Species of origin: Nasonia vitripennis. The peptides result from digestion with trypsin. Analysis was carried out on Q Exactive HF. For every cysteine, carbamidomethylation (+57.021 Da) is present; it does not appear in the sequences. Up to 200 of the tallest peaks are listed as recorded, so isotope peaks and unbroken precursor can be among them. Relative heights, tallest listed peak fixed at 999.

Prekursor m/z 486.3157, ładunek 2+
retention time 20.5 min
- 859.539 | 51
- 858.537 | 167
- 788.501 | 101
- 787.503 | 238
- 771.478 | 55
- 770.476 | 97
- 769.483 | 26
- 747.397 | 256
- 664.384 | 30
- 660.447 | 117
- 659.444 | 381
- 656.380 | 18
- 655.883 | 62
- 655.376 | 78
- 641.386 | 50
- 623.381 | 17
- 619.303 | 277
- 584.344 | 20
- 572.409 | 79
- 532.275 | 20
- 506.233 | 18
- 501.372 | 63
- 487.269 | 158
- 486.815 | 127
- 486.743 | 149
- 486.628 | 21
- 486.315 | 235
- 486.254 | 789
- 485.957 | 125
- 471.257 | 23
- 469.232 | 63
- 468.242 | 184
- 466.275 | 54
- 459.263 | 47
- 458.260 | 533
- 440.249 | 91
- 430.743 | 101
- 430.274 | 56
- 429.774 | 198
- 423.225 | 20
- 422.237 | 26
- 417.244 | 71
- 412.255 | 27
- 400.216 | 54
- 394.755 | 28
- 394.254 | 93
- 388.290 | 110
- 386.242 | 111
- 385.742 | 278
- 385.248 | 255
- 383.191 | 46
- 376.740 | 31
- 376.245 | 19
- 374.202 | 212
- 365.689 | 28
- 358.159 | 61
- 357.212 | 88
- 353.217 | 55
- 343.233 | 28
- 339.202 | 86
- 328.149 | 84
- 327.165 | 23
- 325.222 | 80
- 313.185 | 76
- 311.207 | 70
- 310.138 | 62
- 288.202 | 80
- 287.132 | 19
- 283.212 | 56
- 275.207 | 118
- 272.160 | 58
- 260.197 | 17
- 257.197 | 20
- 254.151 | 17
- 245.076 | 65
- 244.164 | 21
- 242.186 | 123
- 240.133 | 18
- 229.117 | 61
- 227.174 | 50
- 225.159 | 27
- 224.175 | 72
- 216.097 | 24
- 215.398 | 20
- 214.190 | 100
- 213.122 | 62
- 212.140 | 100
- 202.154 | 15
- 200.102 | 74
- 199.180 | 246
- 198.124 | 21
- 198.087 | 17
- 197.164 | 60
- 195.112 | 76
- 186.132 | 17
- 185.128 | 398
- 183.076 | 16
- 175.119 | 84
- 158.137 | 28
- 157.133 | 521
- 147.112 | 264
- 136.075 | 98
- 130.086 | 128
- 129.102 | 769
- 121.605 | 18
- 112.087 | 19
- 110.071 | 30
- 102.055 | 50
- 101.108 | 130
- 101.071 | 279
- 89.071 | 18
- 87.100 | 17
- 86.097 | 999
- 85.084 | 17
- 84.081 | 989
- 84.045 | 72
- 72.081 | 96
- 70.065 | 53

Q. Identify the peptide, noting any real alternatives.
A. LAQSAILKK
Confidence in the match: near certain

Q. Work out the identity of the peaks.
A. imm Q-17 84.05 | imm K-17 84.08 | imm K-17 13C 85.08 | imm L/I 86.10 | imm L/I 13C 87.10 | imm Q 101.07 | imm K 101.11 | y(1)-18 129.10 | y(1)-17 130.09 | y(1) 147.11 | a(2) 157.13 | a(2) 13C 158.14 | b(2) 185.13 | b(2) 13C 186.13 | internal SAI-18 254.15 | y(2)-18 257.20 | internal SAI 272.16 | y(2) 275.21 | internal AQS 287.13 | b(3) 313.19 | b(4)-17 383.19 | y(7)-18(2+) 385.25 | y(7)-17(2+) 385.74 | y(7)-17(2+) 13C 386.24 | y(3) 388.29 | y(7)(2+) 394.25 | y(7)(2+) 13C 394.76 | b(4) 400.22 | y(8)(2+) 429.77 | y(8)(2+) 13C 430.27 | b(5) 471.26 | precursor(2+) 486.32 | precursor(2+) 13C 486.82 | y(4) 501.37 | y(5) 572.41 | b(6) 584.34 | y(6) 659.44 | y(6) 13C 660.45 | y(7)-18 769.48 | y(7)-17 770.48 | y(7)-17 13C 771.48 | y(7) 787.50 | y(7) 13C 788.50 | y(8) 858.54 | y(8) 13C 859.54

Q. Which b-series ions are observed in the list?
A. b2, b3, b4, b5 and b6.

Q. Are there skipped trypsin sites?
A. The count is 1, after K8.

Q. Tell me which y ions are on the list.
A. y1, y2, y3, y4, y5, y6, y7 and y8.

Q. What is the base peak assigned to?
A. You are looking at imm L/I at m/z 86.097, which corresponds to the immonium ion of leucine or isoleucine.